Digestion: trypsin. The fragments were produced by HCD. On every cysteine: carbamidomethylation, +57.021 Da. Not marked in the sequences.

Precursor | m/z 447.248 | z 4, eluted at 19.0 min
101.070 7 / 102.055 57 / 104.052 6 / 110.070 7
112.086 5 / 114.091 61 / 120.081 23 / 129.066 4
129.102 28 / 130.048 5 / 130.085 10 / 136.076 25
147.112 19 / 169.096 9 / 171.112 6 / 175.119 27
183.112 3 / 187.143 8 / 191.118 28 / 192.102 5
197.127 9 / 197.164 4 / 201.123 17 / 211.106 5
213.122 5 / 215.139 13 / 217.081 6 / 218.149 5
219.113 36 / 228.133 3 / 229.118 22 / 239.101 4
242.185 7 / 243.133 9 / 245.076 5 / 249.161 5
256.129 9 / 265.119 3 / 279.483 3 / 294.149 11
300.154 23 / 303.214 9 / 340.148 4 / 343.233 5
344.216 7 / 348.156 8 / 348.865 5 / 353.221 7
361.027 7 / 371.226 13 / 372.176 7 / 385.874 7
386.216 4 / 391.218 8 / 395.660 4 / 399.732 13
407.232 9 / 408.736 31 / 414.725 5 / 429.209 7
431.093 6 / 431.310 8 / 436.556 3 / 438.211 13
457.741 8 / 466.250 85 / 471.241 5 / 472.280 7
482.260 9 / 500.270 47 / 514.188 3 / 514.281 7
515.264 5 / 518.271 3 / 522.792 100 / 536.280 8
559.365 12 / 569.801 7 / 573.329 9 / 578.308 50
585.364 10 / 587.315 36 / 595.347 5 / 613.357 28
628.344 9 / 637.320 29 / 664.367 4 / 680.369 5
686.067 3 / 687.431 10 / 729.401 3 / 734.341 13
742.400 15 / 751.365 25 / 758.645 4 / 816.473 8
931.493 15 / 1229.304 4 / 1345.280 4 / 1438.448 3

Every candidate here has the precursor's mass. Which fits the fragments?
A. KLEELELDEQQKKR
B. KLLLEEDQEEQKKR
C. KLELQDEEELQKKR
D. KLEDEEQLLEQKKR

It is A, KLEELELDEQQKKR. Looking at matched b and y ions, we get 18 for A, 6 for B, 7 for C and 7 for D.

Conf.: 99%
Labelled peaks: 101.07 [imm(Q)], 102.06 [imm(E)], 112.09 [imm(R-NH3)], 175.12 [y1], 201.12 [int. LD-CO], 215.14 [int. LE-CO], 217.08 [int. DE-CO], 229.12 [int. LD], 242.19 [b2], 243.13 [int. LE], 245.08 [int. DE], 303.21 [y2], 343.23 [a3], 344.22 [y5²⁺], 348.87 [y8³⁺], 353.22 [b3-H2O], 371.23 [b3], 372.18 [int. LEE], 399.73 [y6-H2O²⁺], 408.74 [y6²⁺], 431.31 [y3], 457.74 [y7-NH3²⁺], 466.25 [y7²⁺], 471.24 [int. LELD], 482.26 [b4-H2O], 500.27 [b4], 514.28 [y8-NH3²⁺], 522.79 [y8²⁺], 559.37 [y4], 578.31 [y9-H2O²⁺], 585.36 [a5], 587.32 [y9²⁺], 595.35 [b5-H2O], 613.36 [b5], 687.43 [y5], 742.40 [b6], 816.47 [y6], 931.49 [y7]